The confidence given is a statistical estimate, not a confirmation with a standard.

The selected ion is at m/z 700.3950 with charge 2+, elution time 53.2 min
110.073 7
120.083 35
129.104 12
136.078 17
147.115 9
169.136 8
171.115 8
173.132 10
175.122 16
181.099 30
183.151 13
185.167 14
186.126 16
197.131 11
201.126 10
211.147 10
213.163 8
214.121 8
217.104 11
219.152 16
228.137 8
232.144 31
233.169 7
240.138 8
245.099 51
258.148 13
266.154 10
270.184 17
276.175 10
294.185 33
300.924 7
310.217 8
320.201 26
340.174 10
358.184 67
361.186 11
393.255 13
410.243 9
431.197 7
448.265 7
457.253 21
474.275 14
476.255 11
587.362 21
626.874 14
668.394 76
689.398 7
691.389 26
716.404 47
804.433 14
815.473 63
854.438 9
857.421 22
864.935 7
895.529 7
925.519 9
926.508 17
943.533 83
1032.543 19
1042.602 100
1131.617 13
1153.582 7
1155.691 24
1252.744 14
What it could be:
1. M[Oxidation]PIVQVELLEGR [very high]
Modified residues: oxidation on M1
Elemental formula: C61H106N16O19S
Calculated mass: 1398.7541 Da
Bond coverage: 11 of 11
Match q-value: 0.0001
Marked peaks: 175.12 (y1), 232.14 (y2), 361.19 (y3), 474.28 (y4), 587.36 (y5), 716.40 (y6), 815.47 (y7), 943.53 (y8), 1042.60 (y9), 1155.69 (y10), 1252.74 (y11), 626.87 (y11 2+), 245.10 (b2), 358.18 (b3), 457.25 (b4), 926.51 (b8), 925.52 (y8-H2O), 181.10 (b2-CH4SO), 294.19 (b3-CH4SO), 340.17 (b3-H2O), 393.26 (b4-CH4SO), 217.10 (a2), 668.39 (parent-CH4SO 2+), 691.39 (parent-H2O 2+), 183.15 (int PI-CO), 185.17 (int IV-CO), 211.15 (int PI), 213.16 (int IV), 228.14 (int VQ), 310.22 (int PIV)

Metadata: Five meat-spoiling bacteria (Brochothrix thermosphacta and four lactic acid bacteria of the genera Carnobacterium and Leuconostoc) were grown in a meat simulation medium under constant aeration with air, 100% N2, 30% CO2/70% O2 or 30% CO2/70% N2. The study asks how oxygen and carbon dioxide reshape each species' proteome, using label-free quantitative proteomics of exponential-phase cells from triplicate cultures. Proteolysis was carried out with trypsin. Acquisition details: instrument Q Exactive HF-X, fragmentation HCD.